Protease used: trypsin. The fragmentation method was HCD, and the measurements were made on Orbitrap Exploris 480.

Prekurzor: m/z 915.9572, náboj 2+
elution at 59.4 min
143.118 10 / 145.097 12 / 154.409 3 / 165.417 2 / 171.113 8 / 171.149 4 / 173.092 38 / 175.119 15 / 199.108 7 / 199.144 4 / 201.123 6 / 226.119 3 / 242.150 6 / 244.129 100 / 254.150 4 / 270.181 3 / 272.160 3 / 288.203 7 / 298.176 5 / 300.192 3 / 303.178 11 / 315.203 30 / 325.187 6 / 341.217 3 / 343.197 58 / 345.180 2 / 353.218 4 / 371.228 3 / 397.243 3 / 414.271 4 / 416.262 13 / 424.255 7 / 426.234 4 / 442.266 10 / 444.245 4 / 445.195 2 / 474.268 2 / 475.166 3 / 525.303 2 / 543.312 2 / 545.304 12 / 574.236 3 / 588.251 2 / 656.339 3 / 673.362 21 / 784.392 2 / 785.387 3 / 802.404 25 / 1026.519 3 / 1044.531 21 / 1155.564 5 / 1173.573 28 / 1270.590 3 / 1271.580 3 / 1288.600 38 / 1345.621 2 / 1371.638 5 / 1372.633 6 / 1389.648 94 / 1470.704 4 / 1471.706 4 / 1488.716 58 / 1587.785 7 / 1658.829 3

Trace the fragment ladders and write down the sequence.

The precursor's neutral mass is 1829.900 Da, given m/z 915.9572 and charge 2+.

From the C-terminus, the y series, with water plus one proton (19.018) as its origin:
y1 175.119: +156.101 = R
y2 303.178: +128.059 = Q
y3 416.262: +113.084 = L/I
y4 545.304: +129.042 = E
y5 673.362: +128.058 = Q
y6 802.404: +129.042 = E
y8 1044.531: +242.127 = a gap (could be E + L/I, or K + N, in either order)
y9 1173.573: +129.042 = E
y10 1288.600: +115.027 = D
y11 1389.648: +101.048 = T
y12 1488.716: +99.068 = V
y13 1587.785: +99.069 = V
y14 1658.829: +71.044 = A
Going from the last y ion to the whole peptide (MH+): 172.08 = a gap (could be A + T, in either order)

b series, N-terminal end first, starting from the mass of a proton (1.007):
b2 173.092: +172.085 = a gap (could be A + T, in either order)
b3 244.129: +71.037 = A
b4 343.197: +99.068 = V
b5 442.266: +99.069 = V
b6 543.312: +101.046 = T

These steps get as far as [172.085 Da]AVVTDE[242.127 Da]EQELQR, leaving the gaps open. Read L as L or I.

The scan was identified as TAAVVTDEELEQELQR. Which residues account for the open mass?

172.085 = TA (calculated 172.085)
242.127 = EL (calculated 242.127)
The peptide's calculated mass is 1829.901 Da.

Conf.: confident, 99%
Peak identities: 175.119 (y1), 303.178 (y2), 416.262 (y3), 545.304 (y4), 673.362 (y5), 802.404 (y6), 1044.531 (y8), 1173.573 (y9), 1288.600 (y10), 1389.648 (y11), 1488.716 (y12), 1587.785 (y13), 1658.829 (y14), 173.092 (b2), 244.129 (b3), 343.197 (b4), 442.266 (b5), 543.312 (b6), 656.339 (y5-NH3), 784.392 (y6-H2O), 1026.519 (y8-H2O), 1155.564 (y9-H2O), 1270.590 (y10-H2O), 1271.580 (y10-NH3), 1371.638 (y11-H2O), 1372.633 (y11-NH3), 1470.704 (y12-H2O), 226.119 (b3-H2O), 325.187 (b4-H2O), 424.255 (b5-H2O), 525.303 (b6-H2O), 145.097 (a2), 315.203 (a4), 414.271 (a5), 143.118 (internal AV-CO), 171.113 (internal AV), 171.149 (internal VV-CO), 199.144 (internal VV), 201.123 (internal VT), 242.150 (internal LQ), 270.181 (internal AVV), 300.192 (internal VVT), 341.217 (internal AAVV), 371.228 (internal AVVT), 445.195 (internal VTDE), 475.166 (internal TDEE), 1471.706 (y12-H2O+i)